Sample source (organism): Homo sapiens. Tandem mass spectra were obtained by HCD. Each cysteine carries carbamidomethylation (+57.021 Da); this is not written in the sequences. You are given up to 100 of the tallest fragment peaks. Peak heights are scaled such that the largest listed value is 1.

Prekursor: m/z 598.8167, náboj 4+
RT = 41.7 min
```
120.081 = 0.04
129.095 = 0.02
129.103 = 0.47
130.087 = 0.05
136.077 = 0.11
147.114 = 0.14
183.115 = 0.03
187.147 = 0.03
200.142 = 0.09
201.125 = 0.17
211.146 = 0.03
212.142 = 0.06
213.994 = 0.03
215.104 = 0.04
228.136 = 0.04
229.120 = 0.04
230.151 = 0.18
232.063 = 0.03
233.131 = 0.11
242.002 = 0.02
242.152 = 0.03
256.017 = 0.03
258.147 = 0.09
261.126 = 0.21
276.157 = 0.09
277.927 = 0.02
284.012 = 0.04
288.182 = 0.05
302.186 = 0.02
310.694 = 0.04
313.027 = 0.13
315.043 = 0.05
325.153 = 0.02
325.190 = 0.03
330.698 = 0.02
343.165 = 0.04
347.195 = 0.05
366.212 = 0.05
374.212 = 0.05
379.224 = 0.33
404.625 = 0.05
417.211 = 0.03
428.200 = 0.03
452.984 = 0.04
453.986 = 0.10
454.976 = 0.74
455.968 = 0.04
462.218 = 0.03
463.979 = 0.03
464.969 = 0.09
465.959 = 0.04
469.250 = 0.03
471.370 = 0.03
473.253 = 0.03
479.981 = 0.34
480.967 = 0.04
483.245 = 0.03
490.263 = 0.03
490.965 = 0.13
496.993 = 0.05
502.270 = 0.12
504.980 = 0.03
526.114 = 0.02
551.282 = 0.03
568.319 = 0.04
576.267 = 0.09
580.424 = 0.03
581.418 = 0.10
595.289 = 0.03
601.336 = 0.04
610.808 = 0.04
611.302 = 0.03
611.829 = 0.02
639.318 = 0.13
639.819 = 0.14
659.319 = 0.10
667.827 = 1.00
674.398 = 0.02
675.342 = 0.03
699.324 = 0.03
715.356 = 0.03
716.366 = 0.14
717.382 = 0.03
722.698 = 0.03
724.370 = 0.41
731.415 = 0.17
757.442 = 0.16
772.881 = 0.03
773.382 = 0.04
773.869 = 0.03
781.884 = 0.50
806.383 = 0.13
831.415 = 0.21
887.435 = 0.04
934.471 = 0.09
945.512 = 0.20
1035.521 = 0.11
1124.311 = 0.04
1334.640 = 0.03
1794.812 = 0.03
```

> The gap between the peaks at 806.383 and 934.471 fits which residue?
The step is 128.088; lysine (K) has residue mass 128.095 and matches it.

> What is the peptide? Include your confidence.
1. TKPYIQVDIGGGQTKTFAPEEI, probability 90%

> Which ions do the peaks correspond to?
120.081 = imm F | 136.077 = imm Y | 212.142 = b2-H2O | 230.151 = b2 | 366.212 = b6++ | 417.211 = int. TFAP | 473.253 = b8++ | 490.263 = b4 | 610.808 = y11++ | 639.318 = y12++ | 639.819 = y12++ iso1 | 659.319 = y13-NH3++ | 667.827 = y13++ | 715.356 = y14-H2O++ | 724.370 = y14++ | 731.415 = b6 | 772.881 = y15-H2O++ | 773.382 = y15-NH3++ | 781.884 = y15++ | 806.383 = y7 | 831.415 = y16++ | 934.471 = y8 | 945.512 = b8 | 1035.521 = y9 | 1334.640 = y13

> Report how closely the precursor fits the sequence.
Calculated m/z: 598.8153; error: +2.3 ppm.

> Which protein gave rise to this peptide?
Endoplasmic reticulum chaperone BiP (HSPA5, P11021), residues 124 to 145.

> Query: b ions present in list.
b2, b4, b6 and b8.

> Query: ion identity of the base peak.
The signal at m/z 667.827 is annotated y13++: the last 13 residues (GGGQTKTFAPEEI), charge 2+.